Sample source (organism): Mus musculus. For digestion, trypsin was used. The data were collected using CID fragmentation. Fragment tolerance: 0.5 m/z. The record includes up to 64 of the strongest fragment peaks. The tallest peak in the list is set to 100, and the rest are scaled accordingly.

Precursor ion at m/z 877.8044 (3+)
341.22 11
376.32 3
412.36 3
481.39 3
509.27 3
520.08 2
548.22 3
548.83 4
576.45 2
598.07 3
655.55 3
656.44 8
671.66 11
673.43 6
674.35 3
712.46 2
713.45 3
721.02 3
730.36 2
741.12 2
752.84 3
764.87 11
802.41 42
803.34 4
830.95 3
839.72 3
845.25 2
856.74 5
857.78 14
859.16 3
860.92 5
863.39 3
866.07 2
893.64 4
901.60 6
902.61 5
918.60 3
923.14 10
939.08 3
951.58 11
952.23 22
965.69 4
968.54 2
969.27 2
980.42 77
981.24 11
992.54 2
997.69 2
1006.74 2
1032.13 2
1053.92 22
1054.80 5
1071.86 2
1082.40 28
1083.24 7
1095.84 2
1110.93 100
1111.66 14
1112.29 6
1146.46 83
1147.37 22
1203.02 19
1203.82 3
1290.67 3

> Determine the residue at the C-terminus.
K, that is, lysine.

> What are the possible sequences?
NLLAGGFGGMC(+57.02)LVFVGHPLDTVK(+229.16), high, 99%

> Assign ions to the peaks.
| m/z | ion |
|---|---|
| 376.32 | y1 |
| 576.45 | y3 |
| 901.60 | y6 |
| 1095.84 | y8 |
| 671.66 | y10++ |
| 721.02 | y11++ |
| 857.78 | y13++ |
| 923.14 | y14++ |
| 951.58 | y15++ |
| 980.42 | y16++ |
| 1053.92 | y17++ |
| 1082.40 | y18++ |
| 1110.93 | y19++ |
| 1146.46 | y20++ |
| 764.87 | y20+++ |
| 1203.02 | y21++ |
| 802.41 | y21+++ |
| 341.22 | b3 |
| 412.36 | b4 |
| 730.36 | b8 |
| 918.60 | b10 |
| 1290.67 | b13 |
| 866.07 | b17++ |
| 509.27 | b6-NH3 |
| 656.44 | b7-NH3 |
| 713.45 | b8-NH3 |

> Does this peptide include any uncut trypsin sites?
There are none.

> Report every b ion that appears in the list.
b3, b4, b8, b10, b13 and b17.